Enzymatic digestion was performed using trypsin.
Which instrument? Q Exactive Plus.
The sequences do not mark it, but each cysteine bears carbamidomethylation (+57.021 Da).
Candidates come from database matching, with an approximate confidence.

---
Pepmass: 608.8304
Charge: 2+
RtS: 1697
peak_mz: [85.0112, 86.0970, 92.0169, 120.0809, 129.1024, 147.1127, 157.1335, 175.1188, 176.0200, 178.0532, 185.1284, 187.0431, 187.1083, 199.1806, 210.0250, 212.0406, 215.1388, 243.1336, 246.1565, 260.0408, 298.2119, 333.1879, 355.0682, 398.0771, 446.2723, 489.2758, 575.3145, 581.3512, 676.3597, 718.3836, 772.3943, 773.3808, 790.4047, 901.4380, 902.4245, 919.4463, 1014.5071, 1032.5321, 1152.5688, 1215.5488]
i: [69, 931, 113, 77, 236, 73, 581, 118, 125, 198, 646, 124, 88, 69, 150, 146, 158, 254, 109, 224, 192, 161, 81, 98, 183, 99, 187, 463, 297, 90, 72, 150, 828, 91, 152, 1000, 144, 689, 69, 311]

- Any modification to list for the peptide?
  None.

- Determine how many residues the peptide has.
  It has 11 residues.

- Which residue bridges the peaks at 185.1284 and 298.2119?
  The two peaks differ by 113.0835; this matches leucine or isoleucine (L/I), residue mass 113.0841.

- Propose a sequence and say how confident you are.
  ALLENTELSAR
How sure: firm

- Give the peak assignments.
  919.45 y(8)+, 86.10 Imm-L/I, 790.40 y(7)+, 1032.53 y(9)+, 185.13 b(2)+, 157.13 a(2)+, 676.36 y(6)+, 243.13 int. LE, 298.21 b(3)+, 575.31 y(5)+, 446.27 y(4)+, 333.19 y(3)+, 215.14 int. LE-CO, 902.42 y(8)-NH3+, 773.38 y(7)-NH3+, 175.12 y(1)+, 246.16 y(2)+, 901.44 y(8)-H2O+, 772.39 y(7)-H2O+

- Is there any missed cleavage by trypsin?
  None.

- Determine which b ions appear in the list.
  b2 and b3.